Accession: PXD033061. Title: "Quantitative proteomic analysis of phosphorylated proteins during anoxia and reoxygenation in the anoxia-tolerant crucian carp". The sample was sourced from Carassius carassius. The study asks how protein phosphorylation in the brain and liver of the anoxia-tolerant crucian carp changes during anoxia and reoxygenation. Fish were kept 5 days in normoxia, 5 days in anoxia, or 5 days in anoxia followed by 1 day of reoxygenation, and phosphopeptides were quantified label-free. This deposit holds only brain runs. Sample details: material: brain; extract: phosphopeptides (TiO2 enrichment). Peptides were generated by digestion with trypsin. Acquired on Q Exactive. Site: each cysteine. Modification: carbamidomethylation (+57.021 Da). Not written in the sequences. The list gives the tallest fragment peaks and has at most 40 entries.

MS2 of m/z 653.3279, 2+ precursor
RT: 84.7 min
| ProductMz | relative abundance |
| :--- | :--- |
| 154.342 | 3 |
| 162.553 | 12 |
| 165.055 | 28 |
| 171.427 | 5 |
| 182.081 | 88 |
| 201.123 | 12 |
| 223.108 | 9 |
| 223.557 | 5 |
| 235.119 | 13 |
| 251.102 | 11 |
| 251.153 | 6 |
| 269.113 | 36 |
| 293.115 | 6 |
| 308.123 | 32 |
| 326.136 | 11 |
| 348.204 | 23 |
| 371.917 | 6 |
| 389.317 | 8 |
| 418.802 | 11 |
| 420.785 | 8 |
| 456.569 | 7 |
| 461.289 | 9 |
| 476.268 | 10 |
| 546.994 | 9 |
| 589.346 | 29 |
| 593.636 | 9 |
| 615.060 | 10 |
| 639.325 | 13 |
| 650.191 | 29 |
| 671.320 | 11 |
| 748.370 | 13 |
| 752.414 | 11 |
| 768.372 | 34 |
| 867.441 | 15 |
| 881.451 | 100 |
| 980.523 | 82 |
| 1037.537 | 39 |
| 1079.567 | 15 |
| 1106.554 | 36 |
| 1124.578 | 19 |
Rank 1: IPHLQYEVGSY (confidence 99%)
Molecular formula: C61H88N14O18
Error: +0.9 ppm
Matched intensity: 68%
Backbone bonds with an ion: 8 of 10
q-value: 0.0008
Measured neutral mass: 1304.641 Da
Fragment matches: 881.451 (b7); 182.081 (y1); 980.523 (b8); 1037.537 (b9); 269.113 (y2); 768.372 (int. PHLQYE); 308.123 (y3-H2O); 589.346 (b5); 348.204 (b3); 1124.578 (b10); 235.119 (int. PH); 639.325 (int. PHLQY); 752.414 (b6); 251.102 (y2-H2O); 326.136 (y3); 461.289 (b4); 293.115 (int. YE); 251.153 (int. HL)